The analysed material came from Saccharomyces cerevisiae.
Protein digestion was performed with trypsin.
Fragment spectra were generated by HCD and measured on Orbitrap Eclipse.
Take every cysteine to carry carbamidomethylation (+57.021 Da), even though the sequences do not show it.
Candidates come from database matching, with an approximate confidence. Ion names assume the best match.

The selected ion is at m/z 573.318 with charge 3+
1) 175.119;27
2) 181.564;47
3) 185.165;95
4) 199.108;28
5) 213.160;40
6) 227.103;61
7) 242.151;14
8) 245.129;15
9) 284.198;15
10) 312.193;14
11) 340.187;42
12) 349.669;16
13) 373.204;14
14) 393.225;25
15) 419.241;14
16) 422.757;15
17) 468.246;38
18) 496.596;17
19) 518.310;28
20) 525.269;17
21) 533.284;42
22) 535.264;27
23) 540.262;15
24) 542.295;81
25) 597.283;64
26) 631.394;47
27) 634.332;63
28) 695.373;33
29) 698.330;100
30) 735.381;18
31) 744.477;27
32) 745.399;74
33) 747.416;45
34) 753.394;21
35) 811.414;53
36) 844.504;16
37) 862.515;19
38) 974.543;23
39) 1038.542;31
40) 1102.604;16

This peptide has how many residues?
The peptide has 15 residues.

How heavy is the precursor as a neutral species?
Applying (m/z − 1.00728) × 3 yields 1716.932 Da.

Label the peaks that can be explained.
[(175.119, "y1"), (185.165, "a2"), (213.160, "b2"), (340.187, "internal-LPE"), (349.669, "y6++"), (393.225, "y3"), (468.246, "internal-PELQ"), (525.269, "internal-PELQG"), (533.284, "y5-CH4SO"), (540.262, "y4"), (597.283, "y5"), (634.332, "y6-CH4SO"), (695.373, "internal-PELQGK(ac)"), (698.330, "y6"), (747.416, "y7-CH4SO"), (753.394, "y13++"), (811.414, "y7"), (974.543, "y9-CH4SO"), (1038.542, "y9"), (1102.604, "y10-CH4SO")]

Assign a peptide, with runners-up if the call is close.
{"VLPELQGK(ac)LTGM(ox)AFR": "99%"}

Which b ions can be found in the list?
b2.

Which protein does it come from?
Glyceraldehyde-3-phosphate dehydrogenase 1 (TDH1, P00360), residues 218 to 232 (not unique: other genes encoding it, 2).

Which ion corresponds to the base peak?
The m/z 698.330 peak is y6, meaning the last 6 residues (TGMAFR), charge 1+.